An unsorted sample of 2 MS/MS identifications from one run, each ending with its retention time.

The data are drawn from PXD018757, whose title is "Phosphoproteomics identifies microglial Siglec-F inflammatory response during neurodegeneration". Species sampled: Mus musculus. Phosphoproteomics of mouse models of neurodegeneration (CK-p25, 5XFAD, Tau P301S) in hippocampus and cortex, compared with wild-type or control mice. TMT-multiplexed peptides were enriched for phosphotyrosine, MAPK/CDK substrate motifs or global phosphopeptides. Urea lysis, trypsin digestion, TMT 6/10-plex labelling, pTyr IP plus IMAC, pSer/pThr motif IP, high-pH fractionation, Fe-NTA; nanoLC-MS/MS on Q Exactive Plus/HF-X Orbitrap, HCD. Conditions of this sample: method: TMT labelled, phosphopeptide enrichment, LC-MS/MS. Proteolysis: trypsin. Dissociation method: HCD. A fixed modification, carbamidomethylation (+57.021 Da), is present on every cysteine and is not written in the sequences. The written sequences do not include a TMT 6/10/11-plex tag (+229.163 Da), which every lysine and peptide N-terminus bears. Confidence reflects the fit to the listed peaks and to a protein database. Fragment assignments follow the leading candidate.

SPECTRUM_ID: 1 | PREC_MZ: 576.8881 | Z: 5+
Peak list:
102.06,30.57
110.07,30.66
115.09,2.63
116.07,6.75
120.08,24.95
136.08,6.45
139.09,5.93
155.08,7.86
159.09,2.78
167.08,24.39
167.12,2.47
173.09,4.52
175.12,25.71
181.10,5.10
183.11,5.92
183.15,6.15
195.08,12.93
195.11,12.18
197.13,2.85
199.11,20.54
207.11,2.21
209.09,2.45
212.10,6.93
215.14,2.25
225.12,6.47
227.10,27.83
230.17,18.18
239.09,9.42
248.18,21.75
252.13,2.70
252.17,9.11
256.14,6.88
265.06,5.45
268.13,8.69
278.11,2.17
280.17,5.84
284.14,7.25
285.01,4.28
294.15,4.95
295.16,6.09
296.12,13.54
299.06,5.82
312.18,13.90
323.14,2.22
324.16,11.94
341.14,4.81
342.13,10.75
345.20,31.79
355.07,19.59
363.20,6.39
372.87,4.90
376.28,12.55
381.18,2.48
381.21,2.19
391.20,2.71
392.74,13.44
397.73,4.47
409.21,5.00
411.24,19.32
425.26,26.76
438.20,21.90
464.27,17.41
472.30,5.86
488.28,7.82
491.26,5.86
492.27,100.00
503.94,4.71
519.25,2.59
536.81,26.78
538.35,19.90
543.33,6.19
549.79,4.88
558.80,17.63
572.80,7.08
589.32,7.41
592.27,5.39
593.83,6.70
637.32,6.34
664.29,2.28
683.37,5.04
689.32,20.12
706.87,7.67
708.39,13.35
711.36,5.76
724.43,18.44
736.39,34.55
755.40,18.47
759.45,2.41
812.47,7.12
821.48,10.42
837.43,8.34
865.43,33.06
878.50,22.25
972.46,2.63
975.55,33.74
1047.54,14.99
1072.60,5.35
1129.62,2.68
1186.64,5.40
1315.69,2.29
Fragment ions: 175.12: y1, 312.18: y2, 425.26: y3, 538.35: y4, 724.43: y5, 821.48: y6, 411.24: y6(2+), 878.50: y7, 975.55: y8, 488.28: y8(2+), 1072.60: y9, 536.81: y9(2+), 1129.62: y10, 1186.64: y11, 593.83: y11(2+), 1315.69: y12, 706.87: y13(2+), 755.40: y14(2+), 503.94: y14(3+), 345.20: b1, 492.27: b2, 589.32: b3, 736.39: b4, 865.43: b5, 1047.54: b7-H3PO4, 464.27: a2, 708.39: a4, 837.43: a5, 155.08: int. GP, 167.12: int. PP-CO, 195.11: int. PP, 199.11: int. PE-CO, 209.09: int. PE-H2O, 212.10: int. GGP, 227.10: int. PE, 252.13: int. GPP, 256.14: int. PW-CO, 265.06: int. S[+79.9663]P, 284.14: int. PW, 324.16: int. PEP, 341.14: int. PEGG, 381.18: int. PPEG, 438.20: int. PPEGG, 102.06: imm. E, 110.07: imm. H, 120.08: imm. F, 159.09: imm. W, 230.17: tag ion
Call: DFPFELS[+79.9663]PEPPEGGPPGPWILHR, probability 99%
RT: 83.0 min

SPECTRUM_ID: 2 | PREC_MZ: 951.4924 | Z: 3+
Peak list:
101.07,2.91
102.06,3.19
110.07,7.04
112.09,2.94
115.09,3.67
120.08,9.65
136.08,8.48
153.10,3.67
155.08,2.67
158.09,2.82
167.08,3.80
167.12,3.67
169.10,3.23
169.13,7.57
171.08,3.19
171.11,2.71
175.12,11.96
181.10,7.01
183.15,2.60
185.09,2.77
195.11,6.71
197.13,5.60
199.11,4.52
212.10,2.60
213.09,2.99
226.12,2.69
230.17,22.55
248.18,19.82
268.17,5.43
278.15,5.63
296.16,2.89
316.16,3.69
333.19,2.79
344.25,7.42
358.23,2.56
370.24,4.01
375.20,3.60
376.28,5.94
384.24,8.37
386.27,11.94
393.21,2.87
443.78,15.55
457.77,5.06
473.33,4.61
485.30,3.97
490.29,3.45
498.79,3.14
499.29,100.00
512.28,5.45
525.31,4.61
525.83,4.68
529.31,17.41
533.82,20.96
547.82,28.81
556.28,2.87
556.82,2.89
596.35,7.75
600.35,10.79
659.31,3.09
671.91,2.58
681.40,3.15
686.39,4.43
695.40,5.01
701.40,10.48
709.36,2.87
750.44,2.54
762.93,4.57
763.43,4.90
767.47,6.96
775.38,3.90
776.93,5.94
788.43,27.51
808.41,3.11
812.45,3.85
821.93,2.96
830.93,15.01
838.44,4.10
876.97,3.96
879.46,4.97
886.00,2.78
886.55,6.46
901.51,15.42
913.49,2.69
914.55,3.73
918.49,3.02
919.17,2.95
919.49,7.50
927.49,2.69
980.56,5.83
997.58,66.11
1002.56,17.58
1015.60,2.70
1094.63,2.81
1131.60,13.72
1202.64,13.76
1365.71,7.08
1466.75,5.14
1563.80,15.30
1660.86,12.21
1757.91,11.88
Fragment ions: 175.12: y1, 333.19: y3, 529.31: y5, 600.35: y6, 701.40: y7, 788.43: y8, 901.51: y9, 1002.56: y10, 1131.60: y11, 1202.64: y12, 1365.71: y13, 1466.75: y14, 1563.80: y15, 1660.86: y16, 830.93: y16(2+), 1757.91: y17, 879.46: y17(2+), 386.27: b1, 767.47: b5, 384.24: b5(2+), 914.55: b6, 457.77: b6(2+), 158.09: y1-NH3, 316.16: y3-NH3, 512.28: y5-NH3, 821.93: y16-H2O(2+), 750.44: b5-NH3, 997.58: b7-H3PO4, 499.29: b7-H3PO4(2+), 1094.63: b8-H3PO4, 547.82: b8-H3PO4(2+), 596.35: b9-H3PO4(2+), 695.40: b11-H3PO4(2+), 776.93: b12-H3PO4(2+), 812.45: b13-H3PO4(2+), 876.97: b14-H3PO4(2+), 927.49: b15-H3PO4(2+), 167.12: int. PP-CO, 169.10: int. AP, 169.13: int. PV-CO, 171.11: int. LG, 181.10: int. PT-H2O, 195.11: int. PP, 197.13: int. PV, 199.11: int. PT, 268.17: int. PLG, 278.15: int. PPT-H2O, 296.16: int. PPT, 393.21: int. PPPT, 556.28: int. PPPTY, 659.31: int. PPTYAE, 102.06: imm. E, 112.09: imm. R-NH3, 120.08: imm. F, 136.08: imm. Y, 230.17: tag ion
Call: RPLGNFT[+79.9663]PPPTYAETLSTAPVASR, probability 99%
RT: 43.1 min